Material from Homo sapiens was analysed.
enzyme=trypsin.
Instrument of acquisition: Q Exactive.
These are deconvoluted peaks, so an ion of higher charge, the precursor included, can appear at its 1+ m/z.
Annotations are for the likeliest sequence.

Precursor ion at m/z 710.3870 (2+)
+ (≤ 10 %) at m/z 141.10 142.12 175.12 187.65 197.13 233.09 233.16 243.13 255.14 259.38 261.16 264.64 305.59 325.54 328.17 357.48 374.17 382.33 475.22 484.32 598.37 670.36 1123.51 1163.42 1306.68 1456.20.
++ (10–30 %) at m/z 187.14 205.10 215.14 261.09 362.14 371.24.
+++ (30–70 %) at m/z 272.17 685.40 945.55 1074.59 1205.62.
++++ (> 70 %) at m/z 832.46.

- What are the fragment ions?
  [(175.12, "y1 +R"), (272.17, "y2 +P"), (371.24, "y3 +V"), (484.32, "y4 +I"), (598.37, "y5 +N"), (685.40, "y6 +S"), (832.46, "y7 +F"), (945.55, "y8 +L"), (1074.59, "y9 +E"), (1205.62, "y10 +M"), (1306.68, "y11 +T"), (215.14, "b2 +IT"), (475.22, "b4 +ME"), (255.14, "y2-NH3"), (197.13, "b2-H2O"), (328.17, "b3-H2O"), (187.14, "a2"), (205.10, "internal TM-CO"), (233.09, "internal TM"), (243.13, "internal EL"), (261.09, "internal ME"), (362.14, "internal TME"), (374.17, "internal MEL")]

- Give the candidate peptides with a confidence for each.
  ITMELFSNIVPR
Reliability: 99%

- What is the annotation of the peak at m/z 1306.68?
  Ion y11 is the peak at m/z 1306.68: the last 11 residues (TMELFSNIVPR), charge 1+.